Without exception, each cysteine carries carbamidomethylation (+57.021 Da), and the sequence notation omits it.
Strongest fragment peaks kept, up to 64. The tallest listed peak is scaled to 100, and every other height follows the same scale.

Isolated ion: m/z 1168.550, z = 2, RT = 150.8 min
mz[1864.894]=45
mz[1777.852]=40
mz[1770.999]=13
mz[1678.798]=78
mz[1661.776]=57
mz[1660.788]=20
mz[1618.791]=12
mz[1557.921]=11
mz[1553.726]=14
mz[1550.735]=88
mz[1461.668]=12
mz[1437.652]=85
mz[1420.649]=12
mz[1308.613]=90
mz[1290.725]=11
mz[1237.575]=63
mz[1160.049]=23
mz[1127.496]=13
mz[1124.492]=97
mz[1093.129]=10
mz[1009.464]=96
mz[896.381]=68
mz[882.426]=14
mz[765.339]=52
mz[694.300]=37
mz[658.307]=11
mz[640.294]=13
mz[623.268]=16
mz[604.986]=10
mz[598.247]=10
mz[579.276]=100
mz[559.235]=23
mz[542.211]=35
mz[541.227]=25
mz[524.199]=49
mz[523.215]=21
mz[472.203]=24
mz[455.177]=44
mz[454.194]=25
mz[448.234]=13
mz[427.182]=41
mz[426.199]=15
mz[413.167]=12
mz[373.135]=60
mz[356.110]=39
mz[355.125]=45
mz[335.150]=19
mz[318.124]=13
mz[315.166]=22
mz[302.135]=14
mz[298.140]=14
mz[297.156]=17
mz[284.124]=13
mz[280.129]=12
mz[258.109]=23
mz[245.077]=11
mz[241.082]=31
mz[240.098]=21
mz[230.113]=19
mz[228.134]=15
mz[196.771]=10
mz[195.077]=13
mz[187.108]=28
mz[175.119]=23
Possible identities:
#1 QEDVSVQLEALDIMADMLCR, confident
Molecular formula: C96H162N26O35S3
Intensity explained: 84%
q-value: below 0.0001
Protein match: TATA-binding protein interacting (TIP20) domain-containing protein (cand1, A0A8C4HJM0)
Organism: Dicentrarchus labrax
Measured neutral mass: 2335.085 Da
Stretches of unproven order: Q1-E2
Peaks accounted for: 175.12 is y1; 187.11 is int. VS; 228.13 is int. VQ; 230.11 is a2; 240.10 is b2-H2O; 241.08 is b2-NH3; 245.08 is int. ED; 258.11 is b2; 284.12 is int. DVS-H2O; 297.16 is int. SVQ-H2O; 302.14 is int. DVS; 315.17 is int. SVQ; 318.12 is y2-NH3; 335.15 is y2; 355.13 is b3-H2O; 356.11 is b3-NH3; 373.14 is b3; 448.23 is y3; 454.19 is b4-H2O; 455.18 is b4-NH3; 472.20 is b4; 541.23 is b5-H2O; 542.21 is b5-NH3; 559.24 is b5; 579.28 is y4; 640.29 is b6-H2O; 658.31 is b6; 694.30 is y5; 765.34 is y6; 882.43 is b8-NH3; 896.38 is y7; 1009.46 is y8; 1124.49 is y9; 1160.05 is parent-NH3++; 1237.58 is y10; 1308.61 is y11; 1437.65 is y12; 1550.74 is y13; 1660.79 is y14-H2O; 1661.78 is y14-NH3; 1678.80 is y14; 1777.85 is y15; 1864.89 is y16

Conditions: Source organism: Dicentrarchus labrax. Recorded for this sample: material: liver; time: 85 days of feeding. Cleavage enzyme: trypsin. Instrument for these spectra: Q Exactive.